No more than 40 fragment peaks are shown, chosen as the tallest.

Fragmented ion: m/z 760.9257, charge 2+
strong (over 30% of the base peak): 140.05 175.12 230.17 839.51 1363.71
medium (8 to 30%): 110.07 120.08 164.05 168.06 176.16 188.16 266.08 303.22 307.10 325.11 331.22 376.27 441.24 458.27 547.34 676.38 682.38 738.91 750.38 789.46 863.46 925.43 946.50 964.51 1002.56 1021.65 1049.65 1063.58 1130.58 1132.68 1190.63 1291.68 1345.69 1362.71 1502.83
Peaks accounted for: 175.12 is y1 +R | 458.27 is y4 +PSV | 1002.56 is y10 | 1190.63 is y12 +ST | 331.22 is b1 +[+229.1629]-T | 750.38 is b6 | 863.46 is b7 +L | 964.51 is b8 +T | 1063.58 is b9 +V | 441.24 is y4-17 | 946.50 is b8-18 | 303.22 is a1 | 230.17 is intact tag
Top candidate: [+229.1629]-TSTSSGLTVPSVR (0.99)
Chemical formula: C61[13C]4H114N17[15N]O23 | Mass error: -2.6 ppm | Explained intensity: 33% | Bonds covered: 7 of 12 | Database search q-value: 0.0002 | Source protein: Microtubule-actin cross-linking factor 1 (NEMVEDRAFT_v1g189121, A7SF35) | Order not shown by the fragments: S2-T3, S4-G6, P10-V12

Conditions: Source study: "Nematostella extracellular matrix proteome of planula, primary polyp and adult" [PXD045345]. This sample is of Nematostella vectensis origin. Peptides were generated by digestion with trypsin. Run on Q Exactive.